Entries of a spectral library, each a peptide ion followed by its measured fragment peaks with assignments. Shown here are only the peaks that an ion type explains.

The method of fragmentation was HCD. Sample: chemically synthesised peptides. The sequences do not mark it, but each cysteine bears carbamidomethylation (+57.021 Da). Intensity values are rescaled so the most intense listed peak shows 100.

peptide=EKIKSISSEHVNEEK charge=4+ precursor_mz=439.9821
<110.072, 1> immonium H,
<129.102, 5> y(1)-H2O,
<147.113, 2> y(1),
<240.134, 3> b(2)-H2O,
<258.145, 2> b(2),
<276.156, 3> y(2),
<309.658, 1> y(5)²⁺,
<341.219, 2> b(6)-H2O²⁺,
<353.218, 2> b(3)-H2O,
<378.187, 1> y(6)²⁺,
<407.721, 1> y(14)⁴⁺,
<435.480, 100> precursor-H2O⁴⁺,
<435.730, 84> precursor-NH3⁴⁺,
<462.900, 2> y(12)³⁺,
<481.313, 2> b(4)-H2O,
<486.226, 3> y(8)²⁺,
<494.592, 2> b(13)³⁺,
<494.926, 2> b(13)³⁺ M+1,
<500.595, 4> y(13)³⁺,
<519.241, 4> y(4),
<529.741, 20> y(9)²⁺,
<537.607, 1> b(14)³⁺,
<561.301, 4> b(10)-H2O²⁺,
<570.307, 1> b(10)²⁺,
<586.283, 2> y(10)²⁺,
<618.310, 3> y(5),
<629.799, 4> y(11)²⁺,
<667.856, 1> b(12)-H2O²⁺,
<732.378, 2> b(13)-H2O²⁺
Certainty: 0.99

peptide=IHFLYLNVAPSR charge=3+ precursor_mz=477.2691
<110.071, 4> immonium H,
<120.081, 5> immonium F,
<136.075, 9> immonium Y,
<175.118, 9> y(1),
<180.105, 12> y(3)²⁺,
<215.624, 6> y(4)²⁺,
<228.134, 5> int(LN),
<251.150, 8> b(2),
<262.151, 5> y(2),
<341.192, 3> y(3)-H2O,
<342.179, 5> y(3)-NH3,
<359.203, 100> y(3),
<394.227, 5> b(6)²⁺,
<398.216, 10> b(3),
<430.240, 63> y(4),
<442.736, 3> b(7)-NH3²⁺,
<451.248, 5> b(7)²⁺,
<511.301, 13> b(4),
<529.307, 21> y(5),
<626.319, 3> y(6)-NH3,
<643.352, 20> y(6),
<646.369, 6> a(5),
<674.363, 38> b(5),
<787.450, 19> b(6),
<873.491, 3> a(7),
<901.492, 35> b(7),
<1000.552, 6> b(8)
Certainty: 0.99

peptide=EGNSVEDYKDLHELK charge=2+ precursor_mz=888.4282
<147.112, 2> y(1),
<260.196, 5> y(2),
<370.135, 3> b(4)-H2O,
<388.147, 2> b(4),
<389.238, 2> y(3),
<469.203, 5> b(5)-H2O,
<487.211, 2> b(5),
<526.296, 5> y(4),
<639.381, 8> y(5),
<731.278, 3> b(7),
<738.370, 3> y(12)²⁺,
<749.823, 3> b(13)-H2O²⁺,
<754.406, 6> y(6),
<758.830, 7> b(13)²⁺,
<795.391, 6> y(13)²⁺,
<806.865, 2> b(14)-NH3²⁺,
<815.375, 19> b(14)²⁺,
<823.907, 8> y(14)²⁺,
<879.420, 100> precursor-H2O²⁺,
<882.499, 5> y(7),
<894.341, 2> b(8),
<1045.568, 10> y(8),
<1119.460, 2> b(10)-H2O,
<1137.467, 5> b(10),
<1160.595, 6> y(9),
<1250.541, 3> b(11),
<1289.636, 14> y(10),
<1516.651, 5> b(13)
Certainty: 0.99

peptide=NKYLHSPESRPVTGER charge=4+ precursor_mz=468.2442
<110.071, 16> immonium H,
<136.076, 14> immonium Y,
<175.119, 16> y(1),
<226.119, 11> b(2)-NH3,
<320.166, 7> b(5)-NH3²⁺,
<328.679, 13> b(5)²⁺,
<376.532, 17> y(10)³⁺,
<451.242, 30> y(8)²⁺,
<462.228, 6> y(4),
<463.742, 7> precursor-H2O⁴⁺,
<463.992, 6> precursor-NH3⁴⁺,
<464.245, 9> precursor-NH3⁴⁺ M+1,
<515.767, 15> y(9)²⁺,
<543.279, 7> y(14)³⁺,
<564.293, 100> y(10)²⁺,
<585.977, 9> y(15)³⁺,
<598.800, 6> y(11)-H2O²⁺,
<607.808, 37> y(11)²⁺,
<641.324, 8> y(6)-NH3,
<658.348, 8> y(6),
<667.332, 6> y(12)-H2O²⁺,
<676.334, 13> y(12)²⁺,
<732.884, 12> y(13)²⁺
Certainty: 0.99

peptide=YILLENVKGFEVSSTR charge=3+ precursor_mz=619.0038
<136.076, 56> immonium Y,
<175.119, 3> y(1),
<186.124, 3> int(KG),
<199.181, 13> int(IL-CO),
<214.119, 2> int(NV),
<227.176, 12> int(IL),
<228.173, 2> int(VK),
<243.134, 4> int(LE),
<244.093, 7> int(EN),
<249.160, 100> a(2),
<277.155, 36> b(2),
<343.161, 4> int(ENV),
<356.218, 3> int(LLE),
<357.177, 8> int(LEN),
<363.199, 3> y(3),
<390.239, 7> b(3),
<450.231, 11> y(4),
<456.245, 5> int(LENV),
<470.261, 6> int(LLEN),
<505.767, 9> y(9)²⁺,
<549.300, 9> y(5),
<555.302, 3> y(10)²⁺,
<612.323, 10> y(11)²⁺,
<667.839, 7> y(12)-H2O²⁺,
<676.844, 18> y(12)²⁺,
<733.387, 23> y(13)²⁺,
<781.420, 4> b(14)-H2O²⁺,
<789.929, 52> y(14)²⁺,
<825.411, 5> y(7),
<846.471, 4> y(15)²⁺,
<846.972, 5> y(15)²⁺ M+1,
<882.432, 36> y(8),
<1010.528, 19> y(9),
<1109.596, 3> y(10),
<1223.639, 3> y(11)
Certainty: 0.99

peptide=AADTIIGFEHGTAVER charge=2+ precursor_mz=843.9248
<143.081, 5> b(2),
<175.119, 11> y(1),
<187.143, 4> int(TI-CO),
<215.138, 4> int(TI),
<217.081, 6> int(DT),
<258.108, 12> b(3),
<270.108, 3> int(ADT-H2O),
<288.118, 4> int(ADT),
<304.161, 4> y(2),
<331.161, 3> a(4),
<341.145, 32> b(4)-H2O,
<359.155, 43> b(4),
<401.203, 5> int(ADTI),
<444.245, 15> a(5),
<454.229, 24> b(5)-H2O,
<472.239, 18> b(5),
<474.266, 4> y(4),
<551.766, 17> y(10)²⁺,
<599.302, 4> y(11)-H2O²⁺,
<608.307, 22> y(11)²⁺,
<632.335, 20> y(6),
<664.846, 6> y(12)²⁺,
<715.373, 9> y(13)²⁺,
<769.393, 31> y(7),
<772.892, 4> y(14)²⁺,
<898.437, 21> y(8),
<1045.502, 21> y(9),
<1084.511, 3> y(10)-H2O,
<1102.525, 100> y(10),
<1215.610, 70> y(11),
<1328.695, 11> y(12)
Certainty: 0.99